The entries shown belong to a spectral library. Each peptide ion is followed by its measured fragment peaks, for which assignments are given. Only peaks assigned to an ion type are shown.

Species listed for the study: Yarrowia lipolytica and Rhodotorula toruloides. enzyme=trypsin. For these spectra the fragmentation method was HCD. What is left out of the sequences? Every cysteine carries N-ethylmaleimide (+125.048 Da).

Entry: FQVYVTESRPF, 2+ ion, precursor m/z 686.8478
[120.080, 30] = immonium F,[136.075, 4] = immonium Y,[201.123, 4] = int. VT,
[259.108, 12] = b2-NH3+,[263.139, 18] = y2+,[276.135, 90] = b2+,
[375.203, 32] = b3+,[419.244, 3] = y3+,[506.275, 14] = y4+,
[538.269, 6] = b4+,[604.313, 6] = b10++,[635.314, 9] = y5+,
[637.336, 4] = b5+,[736.364, 53] = y6+,[835.431, 45] = y7+,
[998.495, 100] = y8+,[1097.563, 93] = y9+,[1110.556, 13] = b9+,
[1208.596, 5] = y10-NH3+,[1225.612, 3] = y10+
Estimated confidence: almost certain

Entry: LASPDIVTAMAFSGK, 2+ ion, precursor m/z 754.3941
[120.080, 15] = immonium F,[185.128, 16] = b2+,[187.107, 10] = y2-NH3+,
[326.169, 14] = int. PDI,[438.234, 9] = y4+,[618.818, 45] = y12++,
[653.329, 11] = y13-H2O++,[662.334, 19] = y13++,[711.350, 11] = y7+,
[812.396, 45] = y8+,[911.464, 44] = y9+,[999.505, 100] = b10+,
[1024.546, 13] = y10+,[1139.573, 12] = y11+,[1236.624, 30] = y12+,
[1323.667, 13] = y13+
Estimated confidence: almost certain